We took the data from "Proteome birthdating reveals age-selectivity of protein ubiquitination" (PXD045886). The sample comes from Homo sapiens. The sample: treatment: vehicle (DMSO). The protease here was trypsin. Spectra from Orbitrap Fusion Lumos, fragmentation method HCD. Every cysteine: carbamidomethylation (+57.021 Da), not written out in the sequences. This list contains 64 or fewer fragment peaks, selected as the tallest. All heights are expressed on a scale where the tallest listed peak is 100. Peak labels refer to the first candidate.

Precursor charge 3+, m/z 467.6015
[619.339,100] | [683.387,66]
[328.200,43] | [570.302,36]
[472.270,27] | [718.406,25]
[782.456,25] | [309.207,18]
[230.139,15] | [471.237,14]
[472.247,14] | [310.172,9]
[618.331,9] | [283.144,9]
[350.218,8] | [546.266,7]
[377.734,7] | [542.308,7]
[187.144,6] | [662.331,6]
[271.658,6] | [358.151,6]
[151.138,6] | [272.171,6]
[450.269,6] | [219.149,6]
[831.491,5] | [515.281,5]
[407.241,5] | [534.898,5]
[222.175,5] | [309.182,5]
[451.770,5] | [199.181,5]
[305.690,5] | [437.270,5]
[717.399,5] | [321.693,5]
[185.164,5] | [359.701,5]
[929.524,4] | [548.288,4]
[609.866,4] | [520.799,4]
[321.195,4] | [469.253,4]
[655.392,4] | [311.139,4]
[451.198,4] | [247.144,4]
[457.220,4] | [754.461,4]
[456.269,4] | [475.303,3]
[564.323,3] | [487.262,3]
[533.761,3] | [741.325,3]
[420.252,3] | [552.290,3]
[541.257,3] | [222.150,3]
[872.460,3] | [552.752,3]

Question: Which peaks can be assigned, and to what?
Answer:
151.138: y1
222.175: y2
309.207: y3
472.270: y4
619.339: y5
310.172: y5^2
718.406: y6
831.491: y7
350.218: b3
407.241: b4
570.302: b5
683.387: b6
782.456: b7
929.524: b8
552.290: b5-H2O
185.164: a2
542.308: a5
655.392: a6
754.461: a7
219.149: internal VF-CO
247.144: internal VF
283.144: internal FY-CO
311.139: internal FY
358.151: internal HGY
457.220: internal VHGY
471.237: internal HGYI

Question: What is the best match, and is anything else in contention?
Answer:
* LVHGYIVFYSAK[+4.0251]	99%

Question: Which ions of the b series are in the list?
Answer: b3, b4, b5, b6, b7 and b8.